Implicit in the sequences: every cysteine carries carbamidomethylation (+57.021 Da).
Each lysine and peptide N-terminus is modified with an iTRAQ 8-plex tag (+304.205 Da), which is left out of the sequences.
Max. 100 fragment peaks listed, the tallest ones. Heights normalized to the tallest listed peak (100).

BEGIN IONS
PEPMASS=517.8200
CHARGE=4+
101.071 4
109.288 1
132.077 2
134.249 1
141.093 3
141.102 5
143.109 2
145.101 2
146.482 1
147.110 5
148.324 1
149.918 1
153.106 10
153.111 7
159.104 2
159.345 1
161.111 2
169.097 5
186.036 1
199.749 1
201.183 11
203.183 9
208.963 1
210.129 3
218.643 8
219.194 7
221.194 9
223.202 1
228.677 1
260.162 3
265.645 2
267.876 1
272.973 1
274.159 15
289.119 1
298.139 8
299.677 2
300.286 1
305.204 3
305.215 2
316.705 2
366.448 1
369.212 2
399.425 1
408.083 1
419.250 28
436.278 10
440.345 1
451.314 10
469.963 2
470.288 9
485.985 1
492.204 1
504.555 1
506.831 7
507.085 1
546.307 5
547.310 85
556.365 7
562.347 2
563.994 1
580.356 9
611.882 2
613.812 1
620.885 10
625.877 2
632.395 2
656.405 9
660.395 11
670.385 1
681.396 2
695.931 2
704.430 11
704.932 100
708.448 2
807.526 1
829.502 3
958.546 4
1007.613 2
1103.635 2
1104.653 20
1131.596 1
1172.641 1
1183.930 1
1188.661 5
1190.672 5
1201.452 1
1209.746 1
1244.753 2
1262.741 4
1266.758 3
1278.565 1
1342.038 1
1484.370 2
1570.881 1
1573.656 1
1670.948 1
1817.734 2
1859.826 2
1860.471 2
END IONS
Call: NQIPAEVKEK
Estimated confidence: high, 99%
Modifications: only the fixed ones | Calculated monoisotopic mass: 2067.2456 Da | Explained intensity: 57% | Bond coverage: 9 of 9 | Measured neutral mass: 2067.251 Da
Fragment assignments:
101.071 immonium Q
141.102 internal PA-CO
169.097 internal PA
298.139 internal PAE
305.215 cleaved tag
419.250 b1
451.314 y1
470.288 y7^3+
506.831 y3^2+
547.310 b2
556.365 y4^2+
562.347 y2-H2O
580.356 y2
611.882 y5-H2O^2+
620.885 y5^2+
632.395 a3
656.405 y6^2+
660.395 b3
695.931 y7-H2O^2+
704.932 y7^2+
829.502 internal PAEVK
958.546 internal PAEVKE

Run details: In terms of species, the sample is from Phaeodactylum tricornutum. Sample conditions: material: cells; fraction: fraction 1. MS instrument: LTQ Orbitrap Velos.